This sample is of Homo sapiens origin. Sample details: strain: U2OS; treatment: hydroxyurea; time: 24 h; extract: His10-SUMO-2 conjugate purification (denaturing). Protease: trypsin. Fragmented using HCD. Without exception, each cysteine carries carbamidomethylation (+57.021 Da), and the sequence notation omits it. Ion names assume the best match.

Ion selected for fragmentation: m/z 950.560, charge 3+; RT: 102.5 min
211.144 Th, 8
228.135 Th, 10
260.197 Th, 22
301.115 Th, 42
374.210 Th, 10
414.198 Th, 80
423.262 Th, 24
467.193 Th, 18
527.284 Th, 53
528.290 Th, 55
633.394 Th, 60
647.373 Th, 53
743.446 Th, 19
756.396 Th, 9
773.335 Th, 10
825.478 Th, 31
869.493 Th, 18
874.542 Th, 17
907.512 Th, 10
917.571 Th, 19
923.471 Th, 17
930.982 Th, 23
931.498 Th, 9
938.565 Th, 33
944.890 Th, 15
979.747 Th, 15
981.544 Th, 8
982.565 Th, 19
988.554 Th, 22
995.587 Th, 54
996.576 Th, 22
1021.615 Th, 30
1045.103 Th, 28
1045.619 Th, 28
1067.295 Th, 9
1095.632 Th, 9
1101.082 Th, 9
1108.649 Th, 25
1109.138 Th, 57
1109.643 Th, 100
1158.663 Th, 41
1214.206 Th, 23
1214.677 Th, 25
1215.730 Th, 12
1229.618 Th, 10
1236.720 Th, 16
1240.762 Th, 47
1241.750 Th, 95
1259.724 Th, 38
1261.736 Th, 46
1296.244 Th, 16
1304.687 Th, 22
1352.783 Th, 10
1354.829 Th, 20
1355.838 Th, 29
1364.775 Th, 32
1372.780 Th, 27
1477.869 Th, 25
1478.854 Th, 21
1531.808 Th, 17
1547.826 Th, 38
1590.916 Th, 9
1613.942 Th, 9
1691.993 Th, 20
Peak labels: 211.14 int. PI; 260.20 y2; 374.21 int. PIY; 423.26 y3; 633.39 y5; 647.37 b11(2+); 743.45 y12(2+); 825.48 b6; 874.54 y7; 938.57 b7; 944.89 prec-NH3(3+); 988.55 b17(2+); 995.59 b8; 1021.62 y8; 1045.10 b18(2+); 1108.65 b9; 1109.14 b19(2+); 1109.64 b19(2+) 13C; 1158.66 y9; 1214.21 b21(2+); 1236.72 b10; 1259.72 y10; 1364.78 b12; 1372.78 y11; 1477.87 b13; 1613.94 y14; 1691.99 b15
Likeliest peptide: (carb)-ILRWNVLGLQGALLTHFLQPIYLK, confident
PTMs: carbamylation on the N-terminus
Molecular formula: C137H217N35O31
Share of listed intensity explained: 48%
Protein match: Double-stranded RNA-specific adenosine deaminase (ADAR, P55265)
Taxon: Homo sapiens
Observed mass: 2848.658 Da